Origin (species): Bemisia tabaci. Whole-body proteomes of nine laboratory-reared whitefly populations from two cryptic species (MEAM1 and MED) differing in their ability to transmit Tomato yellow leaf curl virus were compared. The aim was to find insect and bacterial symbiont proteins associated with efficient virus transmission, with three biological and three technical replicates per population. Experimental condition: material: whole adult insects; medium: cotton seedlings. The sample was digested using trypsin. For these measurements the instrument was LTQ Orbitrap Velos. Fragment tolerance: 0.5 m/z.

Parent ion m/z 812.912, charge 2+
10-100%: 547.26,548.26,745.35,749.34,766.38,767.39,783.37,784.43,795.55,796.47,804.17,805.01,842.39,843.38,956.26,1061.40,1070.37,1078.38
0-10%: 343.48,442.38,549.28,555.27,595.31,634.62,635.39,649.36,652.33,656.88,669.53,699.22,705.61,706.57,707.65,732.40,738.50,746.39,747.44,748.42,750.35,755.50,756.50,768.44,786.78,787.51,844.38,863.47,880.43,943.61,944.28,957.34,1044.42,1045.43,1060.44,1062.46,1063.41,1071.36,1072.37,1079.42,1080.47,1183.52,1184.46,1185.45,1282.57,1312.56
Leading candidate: VNEVLNNPPTPGMSR
Est. probability: 99%
PTMs: none
Theoretical neutral mass: 1623.8039 Da
Share of listed intensity explained: 74%
Species: Bemisia tabaci
Order taken from the database: V1-E3, P9-T10, P11-R15
Interpreted peaks: [(547.26, "y5"), (745.35, "y7"), (842.39, "y8"), (956.26, "y9"), (1070.37, "y10"), (1183.52, "y11"), (1282.57, "y12"), (555.27, "b5"), (783.37, "b7"), (880.43, "b8"), (1078.38, "b10"), (652.33, "b6-NH3"), (766.38, "b7-NH3"), (863.47, "b8-NH3"), (1060.44, "b10-H2O"), (1061.40, "b10-NH3"), (804.17, "parent-H2O(2+)"), (548.26, "y5 13C"), (746.39, "y7 13C"), (767.39, "b7-NH3 13C"), (784.43, "b7 13C"), (843.38, "y8 13C"), (957.34, "y9 13C"), (1062.46, "b10-NH3 13C"), (1071.36, "y10 13C"), (1079.42, "b10 13C"), (1184.46, "y11 13C")]